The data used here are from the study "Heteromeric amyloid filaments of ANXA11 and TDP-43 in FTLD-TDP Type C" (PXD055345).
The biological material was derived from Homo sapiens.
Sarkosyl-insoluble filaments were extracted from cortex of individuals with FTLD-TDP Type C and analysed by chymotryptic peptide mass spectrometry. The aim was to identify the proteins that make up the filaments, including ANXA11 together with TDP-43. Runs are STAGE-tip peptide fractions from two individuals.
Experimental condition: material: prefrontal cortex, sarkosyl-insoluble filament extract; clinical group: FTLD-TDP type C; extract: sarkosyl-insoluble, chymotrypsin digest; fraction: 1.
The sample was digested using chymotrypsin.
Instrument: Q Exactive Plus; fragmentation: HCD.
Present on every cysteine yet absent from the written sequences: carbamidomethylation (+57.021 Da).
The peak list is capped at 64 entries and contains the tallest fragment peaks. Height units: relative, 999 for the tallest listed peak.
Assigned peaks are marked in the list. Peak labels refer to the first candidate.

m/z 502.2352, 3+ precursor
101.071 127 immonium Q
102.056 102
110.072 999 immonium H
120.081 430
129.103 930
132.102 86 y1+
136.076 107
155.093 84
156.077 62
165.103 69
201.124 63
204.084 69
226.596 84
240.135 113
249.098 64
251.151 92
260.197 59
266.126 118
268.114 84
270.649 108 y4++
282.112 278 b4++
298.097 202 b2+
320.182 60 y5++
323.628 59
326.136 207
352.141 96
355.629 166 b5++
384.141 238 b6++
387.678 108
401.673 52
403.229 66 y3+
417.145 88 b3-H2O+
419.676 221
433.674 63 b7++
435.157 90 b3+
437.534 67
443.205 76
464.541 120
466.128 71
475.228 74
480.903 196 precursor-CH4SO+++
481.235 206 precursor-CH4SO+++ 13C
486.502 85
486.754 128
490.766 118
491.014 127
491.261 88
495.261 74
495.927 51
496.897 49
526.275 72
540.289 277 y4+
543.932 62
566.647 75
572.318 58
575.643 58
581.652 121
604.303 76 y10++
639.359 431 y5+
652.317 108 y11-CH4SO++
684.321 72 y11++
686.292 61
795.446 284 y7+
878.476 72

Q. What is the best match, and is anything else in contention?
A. HCHQM[+15.9949]GVVHRDL
Probability: 0.99
Not ruled out: nothing close

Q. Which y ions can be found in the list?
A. y1, y3, y4, y5, y7, y10 and y11.

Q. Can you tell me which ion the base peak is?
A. Peak m/z 110.072 -> immonium H: the immonium ion of histidine.

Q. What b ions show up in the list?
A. b2, b3, b4, b5, b6 and b7.

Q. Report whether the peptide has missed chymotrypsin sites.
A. None were missed.